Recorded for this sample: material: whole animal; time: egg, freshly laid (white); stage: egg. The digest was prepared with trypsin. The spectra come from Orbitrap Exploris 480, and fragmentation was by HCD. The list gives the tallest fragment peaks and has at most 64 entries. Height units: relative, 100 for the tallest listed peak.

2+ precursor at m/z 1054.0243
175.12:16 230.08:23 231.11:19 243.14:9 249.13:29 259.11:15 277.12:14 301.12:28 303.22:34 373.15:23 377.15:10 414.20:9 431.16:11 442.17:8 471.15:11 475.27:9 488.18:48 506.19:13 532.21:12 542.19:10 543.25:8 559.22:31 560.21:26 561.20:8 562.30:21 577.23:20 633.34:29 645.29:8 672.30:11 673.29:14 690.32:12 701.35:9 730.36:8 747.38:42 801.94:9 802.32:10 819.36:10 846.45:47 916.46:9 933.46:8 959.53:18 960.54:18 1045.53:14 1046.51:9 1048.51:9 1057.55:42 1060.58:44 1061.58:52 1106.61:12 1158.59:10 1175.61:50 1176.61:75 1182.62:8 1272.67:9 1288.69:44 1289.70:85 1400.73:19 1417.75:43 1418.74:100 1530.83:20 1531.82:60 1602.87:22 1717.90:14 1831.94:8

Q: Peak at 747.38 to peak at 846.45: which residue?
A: The difference is 99.07, which corresponds to valine (V), residue mass 99.07.

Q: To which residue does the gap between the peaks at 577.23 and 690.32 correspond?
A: The gap is 113.09, which matches leucine or isoleucine (L/I), residue mass 113.08.

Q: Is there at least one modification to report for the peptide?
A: No, none.

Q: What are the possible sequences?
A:
#1 EFNDALELDTIVNASGDRK	0.99

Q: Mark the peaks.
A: [(230.08, "internal-ND"), (243.14, "internal-LE"), (249.13, "a2"), (259.11, "b2-H2O"), (277.12, "b2"), (301.12, "internal-NDA"), (303.22, "y2"), (373.15, "b3-H2O"), (377.15, "internal-FND"), (414.20, "internal-NDAL"), (475.27, "y4"), (488.18, "b4-H2O"), (506.19, "b4"), (559.22, "b5-H2O"), (562.30, "y5"), (577.23, "b5"), (633.34, "y6"), (672.30, "b6-H2O"), (673.29, "b6-NH3"), (690.32, "b6"), (730.36, "y7-NH3"), (747.38, "y7"), (819.36, "b7"), (846.45, "y8"), (959.53, "y9"), (960.54, "y9 M+1"), (1060.58, "y10"), (1061.58, "y10 M+1"), (1158.59, "y11-NH3"), (1175.61, "y11"), (1288.69, "y12"), (1417.75, "y13"), (1530.83, "y14")]

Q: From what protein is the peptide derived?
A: 30K protein 7 (693043, H9B440), residues 224 to 242.

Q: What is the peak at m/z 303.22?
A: At m/z 303.22: y2, corresponding to the last 2 residues (RK), charge 1+.